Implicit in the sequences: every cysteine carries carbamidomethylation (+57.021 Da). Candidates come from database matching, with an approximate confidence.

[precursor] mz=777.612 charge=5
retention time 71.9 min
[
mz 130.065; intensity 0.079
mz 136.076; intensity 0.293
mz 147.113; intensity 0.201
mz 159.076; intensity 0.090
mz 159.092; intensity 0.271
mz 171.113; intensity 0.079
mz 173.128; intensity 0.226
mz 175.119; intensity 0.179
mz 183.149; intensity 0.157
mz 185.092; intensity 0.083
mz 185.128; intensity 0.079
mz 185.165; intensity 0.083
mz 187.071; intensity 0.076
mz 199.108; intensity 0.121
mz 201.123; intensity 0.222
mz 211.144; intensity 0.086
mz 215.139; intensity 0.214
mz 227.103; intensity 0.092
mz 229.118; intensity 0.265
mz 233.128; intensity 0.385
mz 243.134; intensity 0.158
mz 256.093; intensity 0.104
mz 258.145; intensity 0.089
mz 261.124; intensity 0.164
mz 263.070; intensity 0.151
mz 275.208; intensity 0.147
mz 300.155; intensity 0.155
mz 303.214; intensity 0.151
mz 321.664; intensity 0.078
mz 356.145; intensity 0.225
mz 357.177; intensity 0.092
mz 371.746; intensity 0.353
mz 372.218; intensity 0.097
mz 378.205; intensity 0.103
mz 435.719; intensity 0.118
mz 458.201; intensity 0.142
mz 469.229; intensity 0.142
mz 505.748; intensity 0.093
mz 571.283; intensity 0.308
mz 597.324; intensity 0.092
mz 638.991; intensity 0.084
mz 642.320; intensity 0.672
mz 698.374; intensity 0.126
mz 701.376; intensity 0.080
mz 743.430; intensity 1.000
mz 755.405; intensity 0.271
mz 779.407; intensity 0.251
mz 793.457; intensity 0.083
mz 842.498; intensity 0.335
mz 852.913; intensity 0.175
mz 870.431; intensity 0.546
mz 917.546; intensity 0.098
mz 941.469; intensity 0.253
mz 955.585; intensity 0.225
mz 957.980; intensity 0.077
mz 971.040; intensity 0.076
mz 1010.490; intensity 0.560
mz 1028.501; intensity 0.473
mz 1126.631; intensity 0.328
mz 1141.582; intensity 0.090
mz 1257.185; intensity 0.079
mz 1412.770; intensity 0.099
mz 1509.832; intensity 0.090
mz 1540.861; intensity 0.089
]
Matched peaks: [(743.430, "y_6"), (642.320, "b_6"), (1010.490, "b_10-H2O"), (870.431, "b_8"), (1028.501, "b_10"), (233.128, "internal PY-CO"), (842.498, "y_7"), (1126.631, "y_19^2"), (571.283, "b_5"), (136.076, "immonium Y"), (159.092, "immonium W"), (755.405, "b_7"), (229.118, "internal LD"), (941.469, "b_9"), (173.128, "internal SI-CO"), (955.585, "y_8"), (356.145, "internal PEE"), (201.123, "internal SI"), (215.139, "internal TI"), (147.113, "y_1"), (261.124, "internal PY"), (243.134, "internal EI"), (300.155, "internal ALD"), (275.208, "y_2"), (469.229, "internal PEEI"), (458.201, "b_4"), (698.374, "y_12-NH3^2"), (199.108, "internal PT"), (435.719, "b_8^2"), (378.205, "b_7^2"), (1412.770, "y_12"), (372.218, "y_6^2"), (505.748, "b_10-H2O^2"), (227.103, "internal PE"), (597.324, "internal PEEIK"), (159.076, "internal AS"), (1141.582, "b_11"), (258.145, "internal ISG"), (1540.861, "y_13"), (185.092, "internal SP"), (185.128, "internal IA"), (171.113, "internal PT-CO"), (321.664, "b_6^2"), (187.071, "internal DA"), (971.040, "y_16^2")]
Suggested sequence: RGDEIALDASISGSPYPTITWIKDENVIVPEEIKK (confident)
Intensity explained: 80%
Species: Homo sapiens
Order taken from the database: R1-E4, S12-Y16, P17-I19, T20-I22, D24-V27, P30-I33

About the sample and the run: The analysed material came from Homo sapiens. Conditions of this sample: clinical group: histologically normal; time: fetal; material: heart; extract: SDS-PAGE gel protein fractionation; method: gel fractionation, LTQ Orbitrap Velos; fraction: 04. Digestion enzyme: trypsin. Precursor fragmentation: HCD.